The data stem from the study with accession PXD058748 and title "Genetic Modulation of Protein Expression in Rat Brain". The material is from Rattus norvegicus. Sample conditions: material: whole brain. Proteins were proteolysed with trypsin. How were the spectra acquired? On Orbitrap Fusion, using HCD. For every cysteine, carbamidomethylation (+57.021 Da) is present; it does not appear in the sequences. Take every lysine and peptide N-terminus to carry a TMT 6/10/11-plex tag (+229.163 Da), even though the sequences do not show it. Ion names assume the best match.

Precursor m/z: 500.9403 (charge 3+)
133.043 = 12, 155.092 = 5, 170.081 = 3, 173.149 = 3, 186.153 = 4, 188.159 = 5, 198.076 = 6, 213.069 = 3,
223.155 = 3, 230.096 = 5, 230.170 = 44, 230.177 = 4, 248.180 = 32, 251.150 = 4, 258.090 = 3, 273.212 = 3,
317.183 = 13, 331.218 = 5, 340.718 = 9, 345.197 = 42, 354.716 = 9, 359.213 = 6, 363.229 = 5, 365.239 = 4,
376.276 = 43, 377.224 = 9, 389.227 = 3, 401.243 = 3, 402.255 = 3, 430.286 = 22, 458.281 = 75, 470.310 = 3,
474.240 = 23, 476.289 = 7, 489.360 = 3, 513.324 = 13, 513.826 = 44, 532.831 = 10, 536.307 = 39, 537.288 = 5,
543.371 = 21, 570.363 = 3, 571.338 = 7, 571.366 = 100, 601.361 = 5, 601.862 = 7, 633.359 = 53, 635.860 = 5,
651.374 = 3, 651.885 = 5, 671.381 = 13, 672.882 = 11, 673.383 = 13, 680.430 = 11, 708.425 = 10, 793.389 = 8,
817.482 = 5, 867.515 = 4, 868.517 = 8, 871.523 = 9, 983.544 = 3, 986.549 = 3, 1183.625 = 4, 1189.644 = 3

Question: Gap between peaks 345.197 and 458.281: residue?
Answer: A residue mass of 113.084, that of leucine or isoleucine (L/I), matches the observed gap of 113.084.

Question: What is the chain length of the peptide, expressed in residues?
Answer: 8 residues long.

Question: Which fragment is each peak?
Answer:
376.276: y1 +K
536.307: y2 +C
633.359: y3 +P
317.183: y3++
793.389: y4 +C
345.197: b1 +D
458.281: b2 +L
571.366: b3 +L
708.425: b4 +H
354.716: b4++
430.286: a2
543.371: a3
680.430: a4
223.155: internal LH-CO
230.096: internal CP-CO
251.150: internal LH
258.090: internal CP
133.043: C(cam) immonium
230.170: tag ion

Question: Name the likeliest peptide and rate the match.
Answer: DLLHCPCK (prob. 99%)